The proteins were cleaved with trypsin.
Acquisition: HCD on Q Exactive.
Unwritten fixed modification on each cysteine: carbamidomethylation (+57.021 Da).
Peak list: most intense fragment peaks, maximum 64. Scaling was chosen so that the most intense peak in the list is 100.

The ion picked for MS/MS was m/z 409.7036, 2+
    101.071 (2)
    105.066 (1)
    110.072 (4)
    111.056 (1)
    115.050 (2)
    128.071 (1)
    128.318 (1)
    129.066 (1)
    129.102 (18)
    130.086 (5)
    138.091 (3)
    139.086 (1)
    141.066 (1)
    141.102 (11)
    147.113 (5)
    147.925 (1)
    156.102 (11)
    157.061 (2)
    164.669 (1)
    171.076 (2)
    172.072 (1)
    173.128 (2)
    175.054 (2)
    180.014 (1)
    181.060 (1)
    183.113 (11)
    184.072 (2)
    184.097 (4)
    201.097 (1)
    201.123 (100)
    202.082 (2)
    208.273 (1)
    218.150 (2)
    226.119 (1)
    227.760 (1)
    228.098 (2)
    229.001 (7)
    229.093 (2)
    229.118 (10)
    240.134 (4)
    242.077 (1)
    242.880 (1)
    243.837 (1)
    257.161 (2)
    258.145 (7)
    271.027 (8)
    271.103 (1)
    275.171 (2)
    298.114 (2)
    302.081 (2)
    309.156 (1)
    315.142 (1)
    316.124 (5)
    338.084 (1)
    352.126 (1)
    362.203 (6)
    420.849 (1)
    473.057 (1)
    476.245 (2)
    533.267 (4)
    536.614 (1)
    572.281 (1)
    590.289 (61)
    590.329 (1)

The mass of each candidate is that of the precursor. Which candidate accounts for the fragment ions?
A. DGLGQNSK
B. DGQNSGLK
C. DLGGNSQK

Candidate C.

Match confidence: high
Matched peaks:
| m/z | ion |
|---|---|
| 201.123 | a_2+ |
| 590.289 | y_6+ |
| 129.102 | y_1-H2O+ |
| 229.118 | b_2+ |
| 258.145 | a_3+ |
| 362.203 | y_3+ |
| 316.124 | internal GGNS |
| 130.086 | y_1-NH3+ |
| 147.113 | y_1+ |
| 533.267 | y_5+ |
| 275.171 | y_2+ |
| 257.161 | y_2-H2O+ |
| 202.082 | internal NS |
| 229.093 | internal GGN |
| 115.050 | internal GG |
| 476.245 | y_4+ |
| 101.071 | immonium Q |
| 184.072 | internal NS-H2O |
| 172.072 | internal GN |
| 572.281 | y_6-H2O+ |